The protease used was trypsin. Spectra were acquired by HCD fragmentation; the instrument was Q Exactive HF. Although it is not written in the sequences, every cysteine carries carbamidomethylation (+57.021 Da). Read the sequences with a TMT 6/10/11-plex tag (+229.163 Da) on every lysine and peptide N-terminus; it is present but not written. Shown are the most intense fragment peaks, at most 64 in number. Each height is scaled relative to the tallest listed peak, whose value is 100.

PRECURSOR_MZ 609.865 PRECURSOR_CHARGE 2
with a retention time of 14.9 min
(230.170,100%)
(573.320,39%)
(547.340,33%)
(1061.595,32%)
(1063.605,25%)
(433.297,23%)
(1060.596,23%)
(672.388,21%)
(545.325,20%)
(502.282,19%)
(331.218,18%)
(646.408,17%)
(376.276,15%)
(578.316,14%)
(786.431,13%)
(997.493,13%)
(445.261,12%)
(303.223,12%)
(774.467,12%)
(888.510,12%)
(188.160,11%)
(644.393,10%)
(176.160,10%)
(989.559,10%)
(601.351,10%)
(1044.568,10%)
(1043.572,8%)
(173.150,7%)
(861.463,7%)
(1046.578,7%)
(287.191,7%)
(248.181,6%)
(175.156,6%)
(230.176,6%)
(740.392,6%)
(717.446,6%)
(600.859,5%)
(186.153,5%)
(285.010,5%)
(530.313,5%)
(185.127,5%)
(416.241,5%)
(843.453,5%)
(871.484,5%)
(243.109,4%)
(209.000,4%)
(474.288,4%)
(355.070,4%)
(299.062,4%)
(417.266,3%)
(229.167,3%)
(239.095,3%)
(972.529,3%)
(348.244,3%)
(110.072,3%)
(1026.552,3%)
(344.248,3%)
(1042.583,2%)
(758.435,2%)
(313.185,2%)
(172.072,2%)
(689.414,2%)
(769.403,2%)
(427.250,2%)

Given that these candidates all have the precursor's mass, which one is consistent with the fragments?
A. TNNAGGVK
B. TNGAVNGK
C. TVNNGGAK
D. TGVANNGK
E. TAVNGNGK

Option B, TNGAVNGK. Matched b and y ion counts: 6 for A, 14 for B, 4 for C, 9 for D and 8 for E.

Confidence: 0.99
Explained peaks: 172.072 is NG internal, 230.170 is tag ion, 243.109 is NGA internal, 303.223 is a(1), 331.218 is b(1), 376.276 is y(1), 417.266 is a(2), 427.250 is b(2)-H2O, 433.297 is y(2), 445.261 is b(2), 474.288 is a(3), 502.282 is b(3), 530.313 is y(3)-NH3, 545.325 is a(4), 547.340 is y(3), 573.320 is b(4), 600.859 is p-H2O 2+, 601.351 is p-NH3 2+, 644.393 is a(5), 646.408 is y(4), 672.388 is b(5), 717.446 is y(5), 758.435 is a(6), 769.403 is b(6)-NH3, 774.467 is y(6), 786.431 is b(6), 843.453 is b(7), 871.484 is y(7)-NH3, 888.510 is y(7)